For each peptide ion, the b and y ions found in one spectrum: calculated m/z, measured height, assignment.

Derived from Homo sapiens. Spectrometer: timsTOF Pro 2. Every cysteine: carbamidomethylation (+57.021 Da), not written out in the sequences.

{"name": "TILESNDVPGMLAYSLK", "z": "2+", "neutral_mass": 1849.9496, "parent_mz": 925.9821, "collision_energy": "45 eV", "Mz": [328.223,457.266,510.292,581.329,658.341,694.413,773.368,825.454,872.436,882.475,969.489,979.528,1078.597,1193.623,1307.666,1394.698,1523.741,1636.825], "rel_int": [0.34,0.51,0.41,0.36,0.43,0.35,0.70,0.47,0.57,0.12,0.27,1.00,0.40,0.28,0.27,0.21,0.19,0.24], "ion": ["b(3)","b(4)","y(4)","y(5)","b(6)","y(6)","b(7)","y(7)","b(8)","y(8)","b(9)","y(9)","y(10)","y(11)","y(12)","y(13)","y(14)","y(15)"]}

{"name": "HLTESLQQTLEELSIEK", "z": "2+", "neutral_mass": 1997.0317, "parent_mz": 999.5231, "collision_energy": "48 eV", "Mz": [251.150,476.271,481.241,568.273,589.356,681.357,718.398,809.415,847.441,937.474,960.525,1038.521,1061.573,1151.605,1189.631,1280.648,1317.690,1409.691,1517.806,1522.775], "rel_int": [1.00,0.79,0.83,0.57,0.92,0.86,0.72,0.99,0.48,0.46,0.42,0.18,0.95,0.41,0.36,0.37,0.08,0.19,0.60,0.36], "ion": ["b(2)","y(4)","b(4)","b(5)","y(5)","b(6)","y(6)","b(7)","y(7)","b(8)","y(8)","b(9)","y(9)","b(10)","y(10)","b(11)","y(11)","b(12)","y(13)","b(13)"]}

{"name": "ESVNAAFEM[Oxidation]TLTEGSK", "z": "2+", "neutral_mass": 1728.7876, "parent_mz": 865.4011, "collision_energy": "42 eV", "Mz": [291.166,420.209,501.230,521.257,572.267,634.341,719.336,735.388,1011.466,1158.535,1229.572,1300.609,1310.593,1414.652], "rel_int": [1.00,0.30,0.67,0.12,0.21,0.37,0.37,0.37,0.11,0.13,0.34,0.18,0.12,0.28], "ion": ["y(3)","y(4)","b(5)","y(5)","b(6)","y(6)","b(7)","y(7)","y(9)","y(10)","y(11)","y(12)","b(12)","y(13)"]}

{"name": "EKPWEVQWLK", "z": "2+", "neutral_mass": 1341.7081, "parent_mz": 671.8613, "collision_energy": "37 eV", "Mz": [258.145,541.277,574.335,673.403,802.446,897.446,988.525,1085.578,1196.610], "rel_int": [0.74,0.59,0.77,0.60,1.00,0.64,0.31,0.86,1.00], "ion": ["b(2)","b(4)","y(4)","y(5)","y(6)","b(7)","y(7)","y(8)","b(9)"]}

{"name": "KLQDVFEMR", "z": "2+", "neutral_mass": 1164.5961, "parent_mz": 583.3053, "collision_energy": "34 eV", "Mz": [370.245,485.272,584.340,681.339,796.366,860.451,924.424,1037.508], "rel_int": [0.71,0.67,0.81,0.52,0.65,0.53,1.00,0.90], "ion": ["b(3)","b(4)","b(5)","y(5)","y(6)","b(7)","y(7)","y(8)"]}

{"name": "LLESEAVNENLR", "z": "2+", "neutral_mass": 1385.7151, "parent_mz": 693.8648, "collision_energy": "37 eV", "Mz": [227.175,356.218,402.246,443.250,531.289,572.293,643.330,645.331,742.398,744.400,815.437,856.441,944.480,1031.512,1160.554,1273.638], "rel_int": [0.26,0.29,0.40,0.46,0.31,0.43,0.39,1.00,0.23,0.36,0.75,0.62,0.28,0.50,0.50,0.20], "ion": ["b(2)","b(3)","y(3)","b(4)","y(4)","b(5)","b(6)","y(5)","b(7)","y(6)","y(7)","b(8)","y(8)","y(9)","y(10)","y(11)"]}

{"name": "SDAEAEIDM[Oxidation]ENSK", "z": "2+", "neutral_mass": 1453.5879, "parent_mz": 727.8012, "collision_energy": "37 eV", "Mz": [348.188,403.146,474.183,477.230,603.226,624.266,716.310,739.293,852.377,978.372,981.419,1052.456,1107.415,1181.499,1252.536], "rel_int": [0.55,1.00,0.55,0.74,0.49,0.72,0.09,0.83,0.85,0.63,0.56,0.84,0.46,0.62,0.31], "ion": ["y(3)","b(4)","b(5)","y(4)","b(6)","y(5)","b(7)","y(6)","y(7)","b(9)","y(8)","y(9)","b(10)","y(10)","y(11)"]}

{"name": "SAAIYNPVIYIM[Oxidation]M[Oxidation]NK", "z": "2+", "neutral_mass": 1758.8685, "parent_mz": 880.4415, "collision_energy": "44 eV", "Mz": [230.114,343.198,408.191,506.261,555.227,620.304,668.311,717.357,816.425,831.374,929.509,944.458,1043.526,1092.572,1140.579,1205.656,1254.622,1417.685,1530.770], "rel_int": [0.57,0.84,0.51,0.56,0.58,0.40,0.11,0.29,0.11,0.59,0.11,0.35,0.33,0.21,1.00,0.15,0.06,0.37,0.23], "ion": ["b(3)","b(4)","y(3)","b(5)","y(4)","b(6)","y(5)","b(7)","b(8)","y(6)","b(9)","y(7)","y(8)","b(10)","y(9)","b(11)","y(10)","y(11)","y(12)"]}

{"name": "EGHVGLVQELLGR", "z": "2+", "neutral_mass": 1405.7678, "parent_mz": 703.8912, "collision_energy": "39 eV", "Mz": [324.130,345.224,423.199,458.309,480.220,587.351,593.304,692.373,715.410,814.478,820.431,927.562,949.474,984.584,1062.558,1083.652,1220.711,1232.663], "rel_int": [1.00,0.42,0.99,0.55,0.35,0.53,0.28,0.22,0.52,0.56,0.28,0.30,0.15,0.92,0.20,0.92,0.25,0.33], "ion": ["b(3)","y(3)","b(4)","y(4)","b(5)","y(5)","b(6)","b(7)","y(6)","y(7)","b(8)","y(8)","b(9)","y(9)","b(10)","y(10)","y(11)","b(12)"]}

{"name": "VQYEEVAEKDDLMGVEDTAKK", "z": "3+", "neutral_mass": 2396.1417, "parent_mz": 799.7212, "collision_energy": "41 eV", "Mz": [228.134,346.245,391.198,489.750,520.240,649.283,653.794,661.319,691.362,725.366,748.351,790.430,819.388,825.406,847.452,874.940,918.422,939.462,948.431,978.492,1003.983,1076.526,1085.515,1091.577,1149.544,1191.553,1206.604,1306.580,1321.630], "rel_int": [0.73,0.43,0.41,0.91,0.57,0.31,0.61,0.98,0.40,0.44,0.47,0.33,0.40,0.60,0.40,0.55,0.57,0.68,0.58,0.27,0.55,0.41,1.00,0.35,0.64,0.10,0.09,0.35,0.15], "ion": ["b(2)","y(3)","b(3)","y(9)++","b(4)","b(5)","b(11)++","y(12)++","y(6)","y(13)++","b(6)","y(7)","b(7)","y(15)++","y(8)","y(16)++","b(16)++","y(17)++","b(8)","y(9)","y(18)++","b(9)","y(19)++","y(10)","y(20)++","b(10)","y(11)","b(11)","y(12)"]}

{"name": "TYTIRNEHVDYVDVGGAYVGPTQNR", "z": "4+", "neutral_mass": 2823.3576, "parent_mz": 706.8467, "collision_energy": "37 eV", "Mz": [336.675,557.786,615.299,615.321,672.342,771.411,803.878,853.413,878.437,910.434,945.953,1015.496,1027.484,1062.533,1105.529,1114.564,1119.554], "rel_int": [0.52,0.44,0.34,0.58,0.62,0.27,1.00,0.52,0.06,0.45,0.29,0.56,0.52,0.34,0.18,0.49,0.06], "ion": ["y(6)++","b(9)++","b(10)++","y(5)","y(6)","y(7)","b(13)++","b(14)++","b(7)","b(16)++","b(17)++","b(8)","b(18)++","y(10)","b(20)++","b(9)","y(11)"]}

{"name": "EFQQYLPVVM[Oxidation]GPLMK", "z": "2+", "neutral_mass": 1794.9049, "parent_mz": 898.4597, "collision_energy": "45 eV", "Mz": [533.235,692.347,696.299,791.415,809.383,987.537,1100.621,1263.684], "rel_int": [0.37,0.59,0.42,0.25,1.00,0.53,0.38,0.29], "ion": ["b(4)","y(6)","b(5)","y(7)","b(6)","y(9)","y(10)","y(11)"]}

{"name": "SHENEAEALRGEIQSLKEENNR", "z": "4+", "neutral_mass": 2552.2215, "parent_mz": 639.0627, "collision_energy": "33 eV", "Mz": [225.098,354.141,395.196,403.205,495.254,532.247,661.290,662.300,668.263,718.842,782.871,789.385,797.306,868.343,878.969,882.929,902.469,943.490,989.501,1043.530,1117.560], "rel_int": [0.89,0.83,1.00,0.80,0.64,0.72,0.66,0.87,0.49,0.50,0.72,0.89,0.62,0.50,0.69,0.75,0.52,0.59,0.08,0.57,0.69], "ion": ["b(2)","b(3)","y(6)++","y(3)","y(8)++","y(4)","y(5)","b(12)++","b(6)","b(13)++","b(14)++","y(6)","b(7)","b(8)","y(15)++","b(16)++","y(7)","y(16)++","y(8)","y(18)++","y(9)"]}

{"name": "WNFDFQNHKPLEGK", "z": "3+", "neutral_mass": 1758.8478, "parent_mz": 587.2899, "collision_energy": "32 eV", "Mz": [333.177,446.261,461.759,525.788,543.314,545.230,599.322,656.836,671.409,710.293,730.370,778.868,787.392,807.378,808.468,922.510,1050.569,1197.637,1312.664], "rel_int": [0.65,0.71,0.80,0.93,1.00,0.50,0.80,0.63,0.43,0.47,0.60,0.68,0.96,0.12,0.48,0.53,0.48,0.20,0.56], "ion": ["y(3)","y(4)","y(8)++","y(9)++","y(5)","b(8)++","y(10)++","y(11)++","y(6)","b(5)","y(12)++","b(12)++","y(13)++","b(13)++","y(7)","y(8)","y(9)","y(10)","y(11)"]}